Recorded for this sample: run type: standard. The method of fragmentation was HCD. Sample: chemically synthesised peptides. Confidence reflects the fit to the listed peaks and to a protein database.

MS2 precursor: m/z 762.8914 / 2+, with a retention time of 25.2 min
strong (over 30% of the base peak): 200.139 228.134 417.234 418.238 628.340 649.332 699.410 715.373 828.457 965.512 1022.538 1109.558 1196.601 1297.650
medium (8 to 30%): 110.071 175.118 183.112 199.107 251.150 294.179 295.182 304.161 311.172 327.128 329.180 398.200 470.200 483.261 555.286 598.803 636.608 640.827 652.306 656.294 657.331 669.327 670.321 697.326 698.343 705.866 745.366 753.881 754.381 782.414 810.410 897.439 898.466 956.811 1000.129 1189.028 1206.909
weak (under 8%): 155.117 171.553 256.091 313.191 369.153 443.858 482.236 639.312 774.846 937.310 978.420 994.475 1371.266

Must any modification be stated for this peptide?
Modifications to report: none.

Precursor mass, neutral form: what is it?
In daltons, 1523.768, from (m/z − 1.00728) × 2.

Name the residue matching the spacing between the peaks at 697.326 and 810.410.
The residue matching the gap of 113.084 is leucine or isoleucine (L/I), residue mass 113.084.

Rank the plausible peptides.
NLTSSGHLSPQVER
Estimated probability: 99%

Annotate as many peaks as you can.
110.071 immonium H
175.118 y1
200.139 a2
228.134 b2
251.150 int. HL
304.161 y2
311.172 b3-H2O
329.180 b3
369.153 int. SSGH
398.200 b4-H2O
483.261 y8++
555.286 y10++
598.803 y11++
628.340 y5
649.332 y12++
669.327 a7
697.326 b7
698.343 y6-NH3
705.866 y13++
715.373 y6
753.881 p-H2O++
754.381 p-NH3++
782.414 a8
810.410 b8
828.457 y7
897.439 b9
965.512 y8
1022.538 y9
1109.558 y10
1196.601 y11
1297.650 y12

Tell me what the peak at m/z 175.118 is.
The identity of the m/z 175.118 peak is y1: the last residue (R), charge 1+.

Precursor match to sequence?
Calculation gives m/z 762.8919, hence an error of -0.6 ppm.